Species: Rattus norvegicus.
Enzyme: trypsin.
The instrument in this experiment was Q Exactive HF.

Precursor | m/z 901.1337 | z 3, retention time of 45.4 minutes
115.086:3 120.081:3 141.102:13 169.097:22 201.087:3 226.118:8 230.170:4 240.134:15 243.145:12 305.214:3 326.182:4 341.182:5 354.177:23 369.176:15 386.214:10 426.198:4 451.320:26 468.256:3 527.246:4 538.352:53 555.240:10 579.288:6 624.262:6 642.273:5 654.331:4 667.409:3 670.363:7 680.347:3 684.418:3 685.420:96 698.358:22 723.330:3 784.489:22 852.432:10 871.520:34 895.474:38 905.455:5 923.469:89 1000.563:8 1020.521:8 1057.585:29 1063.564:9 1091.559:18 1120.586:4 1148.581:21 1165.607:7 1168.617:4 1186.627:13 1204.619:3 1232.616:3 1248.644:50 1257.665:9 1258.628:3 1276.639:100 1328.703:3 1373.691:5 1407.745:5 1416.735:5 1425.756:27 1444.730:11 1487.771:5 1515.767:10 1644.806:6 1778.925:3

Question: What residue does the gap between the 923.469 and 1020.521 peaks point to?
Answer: The distance between the peaks is 97.052, which fits the residue mass of proline (P), 97.053.

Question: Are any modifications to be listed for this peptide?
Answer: Yes, it is modified: a TMTpro tag on K26.

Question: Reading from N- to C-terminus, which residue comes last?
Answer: Lysine (K).

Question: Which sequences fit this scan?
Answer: TGARPGGTPGAPAGQPAAEGESVFSK[+304.2071], probability 99%

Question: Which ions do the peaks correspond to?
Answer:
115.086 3 ?
120.081 3 F immonium
141.102 13 AP-CO internal
169.097 22 AP internal
201.087 3 AE internal
226.118 8 QP internal
230.170 4 ?
240.134 15 APA internal
243.145 12 ?
305.214 3 cleaved tag
326.182 4 ?
341.182 5 ?
354.177 23 PAGQ internal
369.176 15 PAAE internal
386.214 10 b4
426.198 4 PAAEG internal
451.320 26 y1
468.256 3 ?
527.246 4 ?
538.352 53 y2
555.240 10 PAAEGE internal
579.288 6 ?
624.262 6 ?
642.273 5 ?
654.331 4 ?
667.409 3 y3-H2O
670.363 7 a8
680.347 3 b8-H2O
684.418 3 ?
685.420 96 y3
698.358 22 b8
723.330 3 ?
784.489 22 y4
852.432 10 b10
871.520 34 y5
895.474 38 a11
905.455 5 b11-H2O
923.469 89 b11
1000.563 8 y6
1020.521 8 b12
1057.585 29 y7
1063.564 9 a13
1091.559 18 b13
1120.586 4 a14
1148.581 21 b14
1165.607 7 ?
1168.617 4 y8-H2O
1186.627 13 y8
1204.619 3 ?
1232.616 3 ?
1248.644 50 a15
1257.665 9 y9
1258.628 3 b15-H2O
1276.639 100 b15
1328.703 3 y10
1373.691 5 b16
1407.745 5 y11-H2O
1416.735 5 a17
1425.756 27 y11
1444.730 11 b17
1487.771 5 a18
1515.767 10 b18
1644.806 6 b19
1778.925 3 y15

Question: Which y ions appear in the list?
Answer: y1, y2, y3, y4, y5, y6, y7, y8, y9, y10, y11 and y15.

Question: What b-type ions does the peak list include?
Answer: b4, b8, b10, b11, b12, b13, b14, b15, b16, b17, b18 and b19.

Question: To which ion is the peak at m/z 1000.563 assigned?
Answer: At m/z 1000.563: y6, corresponding to the last 6 residues (ESVFSK), charge 1+.